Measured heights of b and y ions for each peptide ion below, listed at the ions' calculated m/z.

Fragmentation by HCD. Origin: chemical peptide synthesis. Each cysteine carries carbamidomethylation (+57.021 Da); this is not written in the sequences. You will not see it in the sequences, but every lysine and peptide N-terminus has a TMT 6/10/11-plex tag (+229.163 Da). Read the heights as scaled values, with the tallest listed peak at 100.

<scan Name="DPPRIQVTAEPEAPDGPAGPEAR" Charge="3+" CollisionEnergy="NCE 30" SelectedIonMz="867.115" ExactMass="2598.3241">
<x>175.119 246.156 345.197 348.206 404.748 442.250 468.777 472.251 483.736 518.311 519.254 529.273 568.835 600.310 604.353 632.302 668.875 697.363 717.401 754.384 781.922 817.441 869.411 923.481 951.992 966.464 1031.022 1036.036 1037.501 1064.547 1128.074 1166.544 1177.595 1207.700 1263.596 1336.742 1392.639 1562.838 1633.875</x>
<ab>8 17 100 3 1 1 3 2 8 2 5 6 5 1 8 6 45 6 5 89 28 21 5 36 3 23 1 2 10 1 48 2 2 1 15 4 1 1 1</ab>
<assignment>"y1+" "y2+" "b1+" "b4++" "b5++" "b2+" "b6++" "y4+" "y10++" "b7++" "y11++" "y5+" "b8++" "y6+" "b9++" "y13++" "b10++" "y7+" "b11++" "y8+" "b12++" "b13++" "y9+" "b15++" "b16++" "y10+" "y20++" "b18++" "y11+" "b19++" "y22++" "y12+" "b21++" "b9+" "y13+" "b10+" "y14+" "b12+" "b13+"</assignment>
</scan>

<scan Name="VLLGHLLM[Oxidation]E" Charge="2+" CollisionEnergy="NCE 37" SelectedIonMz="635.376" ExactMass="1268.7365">
<x>295.096 329.239 375.247 408.180 431.789 442.323 488.331 555.407 561.849 612.428 749.487 862.571 975.655</x>
<ab>17 6 100 5 33 8 8 10 3 52 25 6 2</ab>
<assignment>"y2+" "b1+" "b5++" "y3+" "b6++" "b2+" "b7++" "b3+" "b8++" "b4+" "b5+" "b6+" "b7+"</assignment>
</scan>

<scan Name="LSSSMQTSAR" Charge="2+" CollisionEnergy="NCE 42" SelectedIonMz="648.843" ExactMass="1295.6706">
<x>175.119 246.156 333.188 343.254 430.286 434.236 517.318 562.294 604.350 693.335 735.391 780.367 863.449 867.399 954.431 964.497</x>
<ab>100 11 12 36 19 11 15 8 64 7 42 14 23 14 40 5</ab>
<assignment>"y1+" "y2+" "y3+" "b1+" "b2+" "y4+" "b3+" "y5+" "b4+" "y6+" "b5+" "y7+" "b6+" "y8+" "y9+" "b7+"</assignment>
</scan>

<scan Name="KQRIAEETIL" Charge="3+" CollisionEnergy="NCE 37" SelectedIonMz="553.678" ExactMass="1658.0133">
<x>132.102 245.186 294.218 358.247 436.298 492.840 528.358 587.428 592.879 657.401 707.925 764.467</x>
<ab>30 8 2 1 7 2 4 1 28 100 68 5</ab>
<assignment>"y1+" "y2+" "b1++" "b2++" "b3++" "b4++" "b5++" "b1+" "b6++" "b7++" "b8++" "b9++"</assignment>
</scan>

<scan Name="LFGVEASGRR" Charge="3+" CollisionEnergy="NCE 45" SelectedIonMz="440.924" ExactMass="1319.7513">
<x>175.119 194.624 238.140 273.659 331.220 338.180 343.254 387.714 388.242 416.225 475.274 489.759 490.323 546.311 547.344 646.413 675.353 775.455 831.443</x>
<ab>80 2 5 13 2 3 87 2 3 6 6 4 58 7 100 13 11 5 3</ab>
<assignment>"y1+" "y3++" "y4++" "y5++" "y2+" "y6++" "b1+" "y7++" "y3+" "y8++" "y4+" "y9++" "b2+" "y5+" "b3+" "b4+" "y6+" "b5+" "y8+"</assignment>
</scan>

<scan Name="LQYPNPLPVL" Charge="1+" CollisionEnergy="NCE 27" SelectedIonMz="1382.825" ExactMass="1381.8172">
<x>328.223 343.254 471.313 538.360 634.376 652.403 731.429 749.456 845.472 912.519 942.525 1040.578 1055.609 1152.661 1251.730</x>
<ab>7 4 17 8 69 1 5 29 52 13 7 6 100 1 22</ab>
<assignment>"y3+" "b1+" "b2+" "y5+" "b3+" "y6+" "b4+" "y7+" "b5+" "y8+" "b6+" "y9+" "b7+" "b8+" "b9+"</assignment>
</scan>

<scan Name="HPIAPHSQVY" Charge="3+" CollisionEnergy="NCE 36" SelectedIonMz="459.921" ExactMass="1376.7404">
<x>182.081 184.118 232.645 281.150 289.187 324.705 367.229 373.232 441.761 464.282 485.277 577.366 633.299 648.403 730.352 745.456 882.515</x>
<ab>23 9 3 3 7 28 100 7 26 4 14 23 2 76 3 3 1</ab>
<assignment>"y1+" "b1++" "b2++" "y2+" "b3++" "b4++" "b1+" "b5++" "b6++" "b2+" "b7++" "b3+" "y5+" "b4+" "y6+" "b5+" "b6+"</assignment>
</scan>

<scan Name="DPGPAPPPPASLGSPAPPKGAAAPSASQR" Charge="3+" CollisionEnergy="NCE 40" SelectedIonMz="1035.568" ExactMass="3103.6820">
<x>175.119 303.178 323.169 345.197 390.210 442.250 461.247 499.271 548.279 596.324 636.865 645.331 667.361 685.391 716.369 733.917 764.414 769.436 787.406 817.962 858.443 861.467 889.989 915.464 946.531 990.047 1025.566 1074.092 1122.619 1126.609 1171.145 1213.641 1219.671 1272.722 1369.775 1383.747 1466.828 1537.865 1634.918 1721.950 1778.971</x>
<ab>10 2 9 72 3 5 3 30 2 9 3 17 100 16 7 59 18 3 7 10 4 9 4 15 2 2 2 6 16 2 10 4 5 3 12 1 24 3 11 2 4</ab>
<assignment>"y1+" "y2+" "y6++" "b1+" "y3+" "b2+" "y4+" "b3+" "y5+" "b4+" "y11++" "y6+" "b5+" "y12++" "y7+" "y13++" "b6+" "y14++" "y8+" "y15++" "y9+" "b7+" "y17++" "y10+" "y18++" "y19++" "y20++" "y21++" "y22++" "b10+" "y23++" "b11+" "y24++" "y11+" "y12+" "b13+" "y13+" "y14+" "y15+" "y16+" "y17+"</assignment>
</scan>

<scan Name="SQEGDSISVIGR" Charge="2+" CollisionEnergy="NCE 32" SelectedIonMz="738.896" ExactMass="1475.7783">
<x>175.119 232.140 317.202 345.224 444.293 445.261 531.325 574.303 631.325 644.409 731.441 746.352 833.384 846.468 903.489 946.468 1032.532 1033.500 1132.568 1160.591 1245.652 1302.674</x>
<ab>33 13 26 10 6 19 11 28 6 5 100 92 27 4 32 15 16 33 24 15 10 15</ab>
<assignment>"y1+" "y2+" "b1+" "y3+" "y4+" "b2+" "y5+" "b3+" "b4+" "y6+" "y7+" "b5+" "b6+" "y8+" "y9+" "b7+" "y10+" "b8+" "b9+" "y11+" "b10+" "b11+"</assignment>
</scan>

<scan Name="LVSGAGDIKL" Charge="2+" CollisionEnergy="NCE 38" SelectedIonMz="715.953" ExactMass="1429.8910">
<x>343.254 442.323 489.360 529.355 586.376 602.444 650.405 657.413 714.435 717.471 774.492 829.462 845.529 902.551 942.546 989.583 1088.651</x>
<ab>100 55 37 22 13 65 29 14 7 6 14 59 7 17 12 35 29</ab>
<assignment>"b1+" "b2+" "y2+" "b3+" "b4+" "y3+" "b9++" "b5+" "b6+" "y4+" "y5+" "b7+" "y6+" "y7+" "b8+" "y8+" "y9+"</assignment>
</scan>

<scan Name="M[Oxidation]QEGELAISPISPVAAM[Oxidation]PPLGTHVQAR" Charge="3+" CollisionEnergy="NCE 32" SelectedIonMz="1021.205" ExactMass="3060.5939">
<x>175.119 246.156 356.198 374.215 377.206 384.709 441.251 473.283 489.778 505.264 538.304 610.342 611.822 634.307 647.340 682.859 691.328 711.390 768.411 780.919 820.371 824.435 881.495 929.504 933.455 978.548 1004.492 1075.601 1117.576 1204.608 1222.636 1293.673 1364.710 1414.745 1463.779 1501.777 1560.832 1647.864</x>
<ab>5 5 1 8 3 1 2 5 16 3 93 7 8 6 2 3 2 4 11 11 23 5 3 3 17 25 34 100 34 33 9 9 6 6 1 7 6 2</ab>
<assignment>"y1+" "y2+" "y6++" "y3+" "b1+" "y7++" "y8++" "y4+" "y9++" "b2+" "y10++" "y5+" "y11++" "b3+" "y12++" "y13++" "b4+" "y6+" "y7+" "y15++" "b5+" "y16++" "y8+" "y18++" "b6+" "y9+" "b7+" "y10+" "b8+" "b9+" "y11+" "y12+" "y13+" "b11+" "y14+" "b12+" "y15+" "y16+"</assignment>
</scan>

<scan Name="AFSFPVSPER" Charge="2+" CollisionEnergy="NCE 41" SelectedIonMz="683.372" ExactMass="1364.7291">
<x>175.119 301.207 304.162 401.214 448.276 488.246 535.308 587.315 682.376 684.367 779.429 831.436 878.497 918.468 965.529 1065.536</x>
<ab>86 60 3 24 37 16 82 4 100 38 8 12 13 19 7 21</ab>
<assignment>"y1+" "b1+" "y2+" "y3+" "b2+" "y4+" "b3+" "y5+" "b4+" "y6+" "b5+" "y7+" "b6+" "y8+" "b7+" "y9+"</assignment>
</scan>